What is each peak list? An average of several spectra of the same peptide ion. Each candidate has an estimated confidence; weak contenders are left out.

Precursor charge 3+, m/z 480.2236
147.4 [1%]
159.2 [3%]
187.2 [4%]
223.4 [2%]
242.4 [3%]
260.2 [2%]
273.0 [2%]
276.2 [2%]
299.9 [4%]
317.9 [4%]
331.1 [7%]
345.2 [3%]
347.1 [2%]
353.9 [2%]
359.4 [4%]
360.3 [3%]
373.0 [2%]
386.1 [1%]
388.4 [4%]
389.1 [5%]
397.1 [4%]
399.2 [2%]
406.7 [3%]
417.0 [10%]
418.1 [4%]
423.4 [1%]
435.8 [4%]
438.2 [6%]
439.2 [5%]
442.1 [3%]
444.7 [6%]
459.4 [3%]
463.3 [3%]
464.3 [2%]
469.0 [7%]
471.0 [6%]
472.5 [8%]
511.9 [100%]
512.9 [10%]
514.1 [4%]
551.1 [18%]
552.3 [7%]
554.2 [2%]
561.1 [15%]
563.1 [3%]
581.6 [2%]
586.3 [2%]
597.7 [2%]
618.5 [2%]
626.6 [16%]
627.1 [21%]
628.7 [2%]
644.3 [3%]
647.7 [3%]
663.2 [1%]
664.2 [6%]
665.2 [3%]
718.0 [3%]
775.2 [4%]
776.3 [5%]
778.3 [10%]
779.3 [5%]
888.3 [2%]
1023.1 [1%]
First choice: DAMVPM(ox)GGLLC(cam)MK [0.99]
Calculated mass: 1437.6488 Da | Bonds covered: 8 of 12 | Protein match: Tryptophanase (tnaA, P0A853) | Stretches of unproven order: D1-A2, C11-K13
Assignments: 317.9 b3, 331.1 b6++, 417.0 b4, 438.2 y3, 444.7 b9++, 463.3 y8++, 511.9 y9++, 551.1 y4, 561.1 y10++, 627.1 y11++, 664.2 y5, 665.2 y5 M+1, 775.2 b8, 778.3 y7, 779.3 y7 M+1, 888.3 b9

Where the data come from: Species of origin: Escherichia coli. Fragmentation type: CID. MS2 resolution: low (0.5 m/z tolerance).